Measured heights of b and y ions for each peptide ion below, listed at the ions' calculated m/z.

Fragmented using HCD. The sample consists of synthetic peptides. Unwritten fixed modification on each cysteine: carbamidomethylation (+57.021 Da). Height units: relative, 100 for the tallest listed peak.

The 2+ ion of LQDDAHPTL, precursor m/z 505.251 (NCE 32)
[132.10, 8] [y1]
[233.15, 16] [y2]
[242.15, 40] [b2]
[330.20, 62] [y3]
[357.18, 4] [b3]
[384.68, 1] [y7(2+)]
[389.18, 1] [b7(2+)]
[439.70, 25] [b8(2+)]
[448.71, 6] [y8(2+)]
[467.26, 11] [y4]
[472.20, 2] [b4]
[538.30, 18] [y5]
[543.24, 1] [b5]
[653.33, 19] [y6]
[680.30, 7] [b6]
[768.35, 100] [y7]
[777.35, 2] [b7]
[878.40, 12] [b8]
[896.41, 25] [y8]

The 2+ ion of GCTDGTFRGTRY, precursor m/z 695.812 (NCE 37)
[182.08, 12] [y1]
[218.06, 38] [b2]
[319.11, 3] [b3]
[338.18, 6] [y2]
[400.21, 4] [y6(2+)]
[434.13, 2] [b4]
[439.23, 5] [y3]
[479.25, 100] [y8(2+)]
[491.16, 2] [b5]
[496.25, 24] [y4]
[536.76, 5] [y9(2+)]
[587.29, 3] [y10(2+)]
[605.28, 16] [b11(2+)]
[895.37, 6] [b8]
[952.39, 3] [b9]
[1053.44, 4] [b10]
[1072.52, 2] [y9]

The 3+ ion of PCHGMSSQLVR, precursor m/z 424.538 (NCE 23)
[175.12, 17] [y1]
[194.14, 7] [y3(2+)]
[198.08, 3] [b3(2+)]
[226.59, 13] [b4(2+)]
[258.17, 8] [y4(2+)]
[274.19, 30] [y2]
[292.11, 29] [b5(2+)]
[301.68, 16] [y5(2+)]
[335.63, 43] [b6(2+)]
[345.20, 12] [y6(2+)]
[379.14, 13] [b7(2+)]
[387.27, 89] [y3]
[395.15, 7] [b3]
[410.72, 4] [y7(2+)]
[443.17, 100] [b8(2+)]
[452.17, 30] [b4]
[499.71, 84] [b9(2+)]
[515.33, 65] [y4]
[583.21, 21] [b5]
[587.78, 17] [y10(2+)]
[602.36, 47] [y5]
[670.24, 19] [b6]
[689.39, 56] [y6]
[757.28, 10] [b7]
[820.43, 4] [y7]
[885.33, 11] [b8]

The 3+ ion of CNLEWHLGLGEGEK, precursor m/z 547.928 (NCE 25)
[147.11, 8] [y1]
[275.08, 36] [b2]
[333.18, 5] [y3]
[388.16, 15] [b3]
[420.68, 25] [b6(2+)]
[470.25, 15] [y9(2+)]
[477.22, 17] [b7(2+)]
[505.73, 3] [b8(2+)]
[517.21, 9] [b4]
[519.24, 17] [y5]
[563.29, 77] [y10(2+)]
[627.81, 42] [y11(2+)]
[632.33, 5] [y6]
[684.35, 100] [y12(2+)]
[689.35, 45] [y7]
[741.37, 30] [y13(2+)]
[802.43, 25] [y8]
[840.35, 3] [b6]
[939.49, 4] [y9]

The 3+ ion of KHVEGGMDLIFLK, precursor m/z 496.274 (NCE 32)
[147.11, 50] [y1]
[247.64, 4] [b4(2+)]
[260.20, 56] [y2]
[260.68, 5] [y4(2+)]
[266.16, 15] [b2]
[276.15, 4] [b5(2+)]
[304.66, 11] [b6(2+)]
[317.22, 2] [y5(2+)]
[365.23, 19] [b3]
[370.18, 5] [b7(2+)]
[407.27, 100] [y3]
[427.69, 46] [b8(2+)]
[484.24, 10] [b9(2+)]
[494.27, 10] [b4]
[520.35, 95] [y4]
[540.78, 2] [b10(2+)]
[551.29, 7] [b5]
[608.32, 67] [b6]
[633.43, 51] [y5]
[739.36, 21] [b7]
[748.46, 95] [y6]
[854.38, 64] [b8]
[879.50, 7] [y7]
[936.52, 2] [y8]
[967.47, 37] [b9]
[993.54, 9] [y9]
[1080.55, 8] [b10]
[1227.62, 2] [b11]

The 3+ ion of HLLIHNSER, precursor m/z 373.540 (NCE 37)
[175.12, 100] [y1]
[251.15, 99] [b2]
[304.16, 6] [y2]
[321.65, 25] [y5(2+)]
[364.23, 49] [b3]
[391.19, 27] [y3]
[477.32, 17] [b4]
[505.24, 53] [y4]
[642.30, 23] [y5]
[755.38, 14] [y6]

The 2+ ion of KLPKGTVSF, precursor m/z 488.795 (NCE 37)
[166.09, 100] [y1]
[242.19, 19] [b2]
[253.12, 67] [y2]
[339.24, 6] [b3]
[352.19, 3] [y3]
[453.23, 5] [y4]
[467.33, 1] [b4]
[510.26, 3] [y5]
[625.40, 6] [b6]
[638.35, 16] [y6]
[724.47, 12] [b7]
[735.40, 99] [y7]
[811.50, 8] [b8]
[848.49, 11] [y8]

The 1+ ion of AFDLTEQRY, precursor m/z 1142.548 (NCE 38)
[182.08, 6] [y1]
[219.11, 28] [b2]
[334.14, 100] [b3]
[338.18, 9] [y2]
[447.22, 6] [b4]
[466.24, 36] [y3]
[548.27, 8] [b5]
[595.28, 6] [y4]
[677.31, 3] [b6]
[696.33, 5] [y5]
[809.42, 43] [y6]
[924.44, 3] [y7]
[961.47, 6] [b8]

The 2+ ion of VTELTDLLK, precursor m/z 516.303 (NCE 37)
[147.11, 53] [y1]
[201.12, 89] [b2]
[260.20, 55] [y2]
[330.17, 65] [b3]
[373.28, 46] [y3]
[443.25, 36] [b4]
[488.31, 34] [y4]
[544.30, 20] [b5]
[589.36, 67] [y5]
[702.44, 90] [y6]
[831.48, 100] [y7]
[932.53, 79] [y8]

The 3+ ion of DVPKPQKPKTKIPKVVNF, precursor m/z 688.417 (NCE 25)
[166.09, 38] [y1]
[215.10, 21] [b2]
[280.13, 20] [y2]
[509.81, 21] [b9(2+)]
[624.38, 11] [b11(2+)]
[635.90, 17] [y11(2+)]
[680.92, 23] [b12(2+)]
[703.41, 21] [y6]
[793.46, 14] [b7]
[812.50, 100] [y14(2+)]
[843.03, 25] [b15(2+)]
[876.55, 13] [y15(2+)]
[892.56, 33] [b16(2+)]
[925.07, 85] [y16(2+)]

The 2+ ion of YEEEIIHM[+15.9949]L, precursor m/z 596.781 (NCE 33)
[132.10, 2] [y1]
[279.14, 24] [y2]
[293.11, 75] [b2]
[321.69, 2] [y5(2+)]
[416.20, 100] [y3]
[422.16, 15] [b3]
[457.72, 1] [b7(2+)]
[529.28, 36] [y4]
[551.20, 9] [b4]
[642.36, 19] [y5]
[664.28, 4] [b5]
[771.41, 19] [y6]
[900.45, 44] [y7]
[914.43, 1] [b7]
[1029.49, 17] [y8]

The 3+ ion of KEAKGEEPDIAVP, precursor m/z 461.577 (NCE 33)
[116.07, 100] [y1]
[215.14, 5] [y2]
[258.14, 2] [b2]
[329.18, 2] [b3]
[386.70, 2] [b7(2+)]
[435.22, 2] [b8(2+)]
[457.28, 2] [b4]
[492.74, 32] [b9(2+)]
[549.28, 13] [b10(2+)]
[584.80, 5] [b11(2+)]
[643.34, 2] [b6]
[772.38, 8] [b7]
[984.46, 11] [b9]
[1097.55, 2] [b10]
[1168.58, 5] [b11]

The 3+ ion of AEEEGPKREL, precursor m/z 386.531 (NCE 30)
[132.10, 53] [y1]
[201.09, 37] [b2]
[321.70, 12] [y5(2+)]
[350.21, 88] [y6(2+)]
[414.73, 39] [y7(2+)]
[417.25, 59] [y3]
[479.25, 69] [y8(2+)]
[543.77, 100] [y9(2+)]
[545.34, 18] [y4]
[642.39, 30] [y5]
[699.41, 81] [y6]
[828.46, 33] [y7]

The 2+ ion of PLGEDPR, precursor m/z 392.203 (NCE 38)
[175.12, 26] [y1]
[211.14, 6] [b2]
[268.17, 3] [b3]
[272.17, 100] [y2]
[512.24, 1] [b5]
[573.26, 3] [y5]
[686.35, 3] [y6]